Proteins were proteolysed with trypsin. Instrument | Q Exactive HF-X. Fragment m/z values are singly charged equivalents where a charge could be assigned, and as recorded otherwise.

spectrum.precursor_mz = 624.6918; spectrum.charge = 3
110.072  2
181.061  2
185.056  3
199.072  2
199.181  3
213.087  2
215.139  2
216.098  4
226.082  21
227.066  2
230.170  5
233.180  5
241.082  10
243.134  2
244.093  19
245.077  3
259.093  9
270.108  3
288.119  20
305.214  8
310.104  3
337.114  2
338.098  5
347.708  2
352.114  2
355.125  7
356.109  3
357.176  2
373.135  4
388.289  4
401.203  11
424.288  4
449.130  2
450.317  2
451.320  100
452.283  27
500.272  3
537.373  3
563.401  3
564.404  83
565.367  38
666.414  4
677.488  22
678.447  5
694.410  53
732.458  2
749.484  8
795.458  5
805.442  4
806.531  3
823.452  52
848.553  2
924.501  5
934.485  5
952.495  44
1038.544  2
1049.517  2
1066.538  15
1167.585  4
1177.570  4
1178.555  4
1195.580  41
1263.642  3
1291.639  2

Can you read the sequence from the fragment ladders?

The 3+ precursor ion, m/z 624.6918, has neutral mass 1871.054 Da.

Reading the y ions from the C-terminus, with water plus a proton (19.018) as the start:
y1 451.320: +432.302 = K(+304.21)
y2 564.404: +113.084 = L/I
y3 677.488: +113.084 = L/I
y4 806.531: +129.043 = E
Step from the final y ion to the whole peptide (MH+): 1065.53 = residues not identified by this step

The b series is read from the N-terminus and starts from a proton (1.007):
b1 452.283: +451.276 = F with the terminal +304.21
b2 565.367: +113.084 = L/I
b3 694.410: +129.043 = E
b4 823.452: +129.042 = E
b5 952.495: +129.043 = E
b6 1066.538: +114.043 = N
b7 1195.580: +129.042 = E
Step from the last b ion to MH+ less water: 658.47 = residues not identified by this step

The peptide in the match is [TMTpro]-FLEEENELLK[TMTpro], at 1871.054 Da by calculation. Note that the steps do not separate L from I.

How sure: 99%
Interpreted peaks:
y1: 451.320
y2: 564.404
b3: 694.410
b4: 823.452
b5: 952.495
b7: 1195.580
b2: 565.367
b1: 452.283
y3: 677.488
int. EN-H2O: 226.082
int. EN: 244.093
b6: 1066.538
int. EE-H2O: 241.082
int. EE: 259.093
whole tag: 305.214
int. EEN-H2O: 355.125
a5: 924.501
a4: 795.458
b5-H2O: 934.485
a7: 1167.585
a1: 424.288
int. EEN: 373.135
b7-NH3: 1178.555
a3: 666.414
int. EN-CO: 216.098
b7-H2O: 1177.570
b4-H2O: 805.442
y4: 806.531
a2: 537.373
int. LE: 243.134
int. LE-CO: 215.139
a6: 1038.544
b6-NH3: 1049.517
b8-NH3: 1291.639
int. NEL: 357.176